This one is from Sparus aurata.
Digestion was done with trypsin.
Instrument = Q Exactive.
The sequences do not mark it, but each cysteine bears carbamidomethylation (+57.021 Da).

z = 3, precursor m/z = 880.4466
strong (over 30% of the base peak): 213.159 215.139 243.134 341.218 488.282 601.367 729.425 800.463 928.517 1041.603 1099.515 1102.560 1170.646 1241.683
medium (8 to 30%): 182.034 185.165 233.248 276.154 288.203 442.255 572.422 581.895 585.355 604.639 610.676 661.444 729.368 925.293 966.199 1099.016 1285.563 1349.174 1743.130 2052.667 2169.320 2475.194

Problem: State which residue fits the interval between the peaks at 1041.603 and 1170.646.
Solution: The residue matching the gap of 129.043 is glutamate (E), residue mass 129.043.

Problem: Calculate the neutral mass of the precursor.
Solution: 2638.318 Da, calculated as (m/z − 1.00728) × 3.

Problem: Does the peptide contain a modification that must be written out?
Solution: Modifications to report: none.

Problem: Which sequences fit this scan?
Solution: LEGDFTEIHDQIAELQAQIAELR
Posterior probability: 0.99

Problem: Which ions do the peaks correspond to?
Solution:
215.139,a2
243.134,b2
288.203,y2
488.282,y4
601.367,y5
729.425,y6
800.463,y7
928.517,y8
1041.603,y9
1170.646,y10
1241.683,y11
1285.563,b11